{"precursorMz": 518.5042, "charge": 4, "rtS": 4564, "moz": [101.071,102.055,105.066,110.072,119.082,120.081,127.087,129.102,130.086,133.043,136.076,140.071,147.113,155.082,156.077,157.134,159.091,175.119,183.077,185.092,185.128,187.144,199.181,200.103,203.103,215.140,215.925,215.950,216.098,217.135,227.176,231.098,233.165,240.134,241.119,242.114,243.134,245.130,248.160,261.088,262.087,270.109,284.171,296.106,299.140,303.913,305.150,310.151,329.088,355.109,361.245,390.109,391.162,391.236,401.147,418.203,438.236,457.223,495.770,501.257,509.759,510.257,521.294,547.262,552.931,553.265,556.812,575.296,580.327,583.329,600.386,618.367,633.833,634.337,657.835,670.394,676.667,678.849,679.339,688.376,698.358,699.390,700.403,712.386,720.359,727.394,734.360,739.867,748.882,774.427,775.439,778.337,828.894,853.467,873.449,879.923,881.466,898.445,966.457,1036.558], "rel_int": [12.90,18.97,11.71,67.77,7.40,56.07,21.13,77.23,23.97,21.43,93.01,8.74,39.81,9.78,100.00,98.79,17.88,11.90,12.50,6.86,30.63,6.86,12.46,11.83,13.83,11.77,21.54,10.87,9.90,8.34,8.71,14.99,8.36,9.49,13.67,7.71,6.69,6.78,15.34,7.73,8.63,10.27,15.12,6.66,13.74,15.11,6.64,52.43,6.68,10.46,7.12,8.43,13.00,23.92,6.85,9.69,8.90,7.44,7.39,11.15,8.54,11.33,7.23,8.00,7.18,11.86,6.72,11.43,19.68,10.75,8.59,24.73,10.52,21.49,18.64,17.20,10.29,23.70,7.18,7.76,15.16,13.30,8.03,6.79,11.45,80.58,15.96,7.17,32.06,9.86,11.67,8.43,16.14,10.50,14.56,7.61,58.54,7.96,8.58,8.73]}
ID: ALETC[Carbamidomethyl]GGDLKQAEDWLHK
Confidence in the match: 99%
Elemental formula: C89H139N25O30S; Mass error: +1.8 ppm; Matched intensity: 32%; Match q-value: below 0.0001; Measured neutral mass: 2069.988 Da
Explained peaks:
mz,ion
101.071,Q immonium
102.055,E immonium
110.072,H immonium
129.102,y1-18
130.086,y1-17
133.043,C(cam) immonium
147.113,y1
157.134,a2
159.091,W immonium
185.128,b2
284.171,y2
390.109,int C[Carbamidomethyl]GGD
552.931,y14^3
553.265,y14^3+i
583.329,y4
634.337,y10^2
698.358,y5
720.359,y12^2
739.867,y13-18^2
748.882,y13^2
828.894,y14^2
898.445,y7

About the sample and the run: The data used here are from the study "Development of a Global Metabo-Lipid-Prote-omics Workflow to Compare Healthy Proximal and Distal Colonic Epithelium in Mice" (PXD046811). The analysed material came from Mus musculus. Recorded for this sample: genotype: wild type; health: healthy. The proteins had been digested by trypsin. Spectra from Q Exactive HF-X, fragmentation method HCD.